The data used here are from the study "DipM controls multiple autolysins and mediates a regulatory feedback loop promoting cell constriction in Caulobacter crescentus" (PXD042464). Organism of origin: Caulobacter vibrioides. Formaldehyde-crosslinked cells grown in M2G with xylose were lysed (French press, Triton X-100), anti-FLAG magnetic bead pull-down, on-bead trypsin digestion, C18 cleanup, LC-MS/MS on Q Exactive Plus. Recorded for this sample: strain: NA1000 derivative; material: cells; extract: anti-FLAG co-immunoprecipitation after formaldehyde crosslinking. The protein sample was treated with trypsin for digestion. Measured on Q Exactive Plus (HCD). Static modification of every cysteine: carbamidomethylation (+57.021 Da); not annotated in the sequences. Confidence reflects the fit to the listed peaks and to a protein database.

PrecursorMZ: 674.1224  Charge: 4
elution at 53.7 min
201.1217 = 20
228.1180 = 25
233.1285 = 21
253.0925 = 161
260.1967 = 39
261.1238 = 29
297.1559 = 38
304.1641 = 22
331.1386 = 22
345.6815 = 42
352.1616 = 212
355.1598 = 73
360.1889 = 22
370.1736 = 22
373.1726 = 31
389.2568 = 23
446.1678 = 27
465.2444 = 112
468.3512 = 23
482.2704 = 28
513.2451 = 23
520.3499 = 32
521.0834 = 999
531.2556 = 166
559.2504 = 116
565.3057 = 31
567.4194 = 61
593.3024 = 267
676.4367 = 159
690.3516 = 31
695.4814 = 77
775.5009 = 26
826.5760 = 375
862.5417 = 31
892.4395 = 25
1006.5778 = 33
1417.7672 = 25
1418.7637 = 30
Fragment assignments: {"y2": 260.1967, "y4": 520.3499, "y6": 676.4367, "y7": 775.5009, "y8": 862.5417, "y14": 1417.7672, "b2": 253.0925, "b3": 352.1616, "b4": 465.2444, "b4++": 233.1285, "b5": 593.3024, "b5++": 297.1559, "b6": 690.3516, "b6++": 345.6815, "a5": 565.3057, "int GVF": 304.1641, "int PYV": 360.1889, "y14 M+1": 1418.7637}
Proposed peptides:
1) DHVLQPPYVVKPNAEGSSVGVFIIK | 99%
Modified residues: none
Elemental formula: C125H197N31O35
Calculated mass: 2692.4588 Da
Mass error: +0.6 ppm
Explained intensity: 37%
Bonds covered: 11 of 24
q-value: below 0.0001
From protein: D-alanine--D-alanine ligase (ddl, Q9A5A9)
Precursor neutral mass: 2692.460 Da
Order taken from the database: D1-H2, P7-K11, P12-S17, G20-V21, F22-I23, I24-K25